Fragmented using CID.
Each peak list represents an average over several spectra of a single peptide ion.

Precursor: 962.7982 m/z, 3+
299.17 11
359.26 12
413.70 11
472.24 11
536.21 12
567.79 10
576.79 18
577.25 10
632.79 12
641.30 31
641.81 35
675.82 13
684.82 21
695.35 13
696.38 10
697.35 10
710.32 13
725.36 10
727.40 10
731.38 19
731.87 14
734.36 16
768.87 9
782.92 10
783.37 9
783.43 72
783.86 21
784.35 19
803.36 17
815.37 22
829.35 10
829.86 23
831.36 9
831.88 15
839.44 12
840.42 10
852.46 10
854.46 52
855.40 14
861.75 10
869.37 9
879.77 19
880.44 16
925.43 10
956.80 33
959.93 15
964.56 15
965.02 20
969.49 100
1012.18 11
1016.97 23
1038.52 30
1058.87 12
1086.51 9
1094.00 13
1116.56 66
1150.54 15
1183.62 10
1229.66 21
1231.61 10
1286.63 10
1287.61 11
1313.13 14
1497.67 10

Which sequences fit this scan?
SNLC(cam)LLHSLNESEC(cam)LFDAGGYFLVK (very strong, 99%)

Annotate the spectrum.
359.26 y3 +LVK, 783.43 y7, 854.46 y8 +A, 969.49 y9 +D, 1116.56 y10 +F, 1229.66 y11 +L, 695.35 y12++ +C(cam), 803.36 y14++ +SE, 1286.63 y22++, 925.43 b8, 1038.52 b9 +L, 576.79 b10++ +N, 641.30 b11++ +E, 684.82 b12++ +S, 1497.67 b13 +E, 829.35 b14++ +C(cam), 1016.97 b17++ +LFD, 567.79 b10-H2O++, 632.79 b11-NH3++, 675.82 b12-H2O++, 956.80 parent-H2O+++, 536.21 C(cam)LFD internal, 641.81 b11++ iso1